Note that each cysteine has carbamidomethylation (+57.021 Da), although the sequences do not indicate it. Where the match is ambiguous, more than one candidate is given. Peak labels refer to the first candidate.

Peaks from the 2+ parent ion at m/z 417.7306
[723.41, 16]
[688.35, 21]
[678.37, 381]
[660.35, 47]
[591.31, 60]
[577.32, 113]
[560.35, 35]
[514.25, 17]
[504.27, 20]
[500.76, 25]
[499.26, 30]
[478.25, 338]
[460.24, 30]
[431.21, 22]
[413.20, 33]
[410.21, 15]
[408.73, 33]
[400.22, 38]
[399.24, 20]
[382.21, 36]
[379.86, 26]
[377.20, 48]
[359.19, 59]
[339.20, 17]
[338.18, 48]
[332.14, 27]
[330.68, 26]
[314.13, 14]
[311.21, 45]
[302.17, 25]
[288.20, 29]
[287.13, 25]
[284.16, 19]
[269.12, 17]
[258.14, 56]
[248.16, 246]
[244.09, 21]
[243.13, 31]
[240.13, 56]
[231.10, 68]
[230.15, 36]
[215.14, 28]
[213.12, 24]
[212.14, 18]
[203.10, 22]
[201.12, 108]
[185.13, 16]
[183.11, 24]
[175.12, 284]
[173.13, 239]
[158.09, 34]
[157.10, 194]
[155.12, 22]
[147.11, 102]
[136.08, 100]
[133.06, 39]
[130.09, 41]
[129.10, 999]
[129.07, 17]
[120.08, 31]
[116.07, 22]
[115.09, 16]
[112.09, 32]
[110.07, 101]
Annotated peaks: 147.11 y1 +K; 248.16 y2 +T; 377.20 y3 +E; 478.25 y4 +T; 577.32 y5 +V; 678.37 y6 +T; 157.10 b2 +GV; 258.14 b3 +T; 688.35 b7; 130.09 y1-NH3; 359.19 y3-H2O; 460.24 y4-H2O; 660.35 y6-H2O; 330.68 y6-H2O^2+; 240.13 b3-H2O; 339.20 b4-H2O; 129.10 a2; 230.15 a3; 408.73 precursor-H2O^2+; 173.13 int VT-CO; 183.11 int VT-H2O; 201.12 int VT; 203.10 int TE-CO; 231.10 int TE; 284.16 int TVT-H2O; 302.17 int TVT; 314.13 int TET-H2O; 332.14 int TET; 431.21 int TVTE
First choice: GVTVTETK
P(correct): 99%
Modifications: none
Calculated monoisotopic mass: 833.4494 Da
Error: -3.4 ppm
Cleavages seen: 6 of 7
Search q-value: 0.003

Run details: Digestion protease: trypsin. The spectra come from Orbitrap Exploris 480, and fragmentation was by HCD.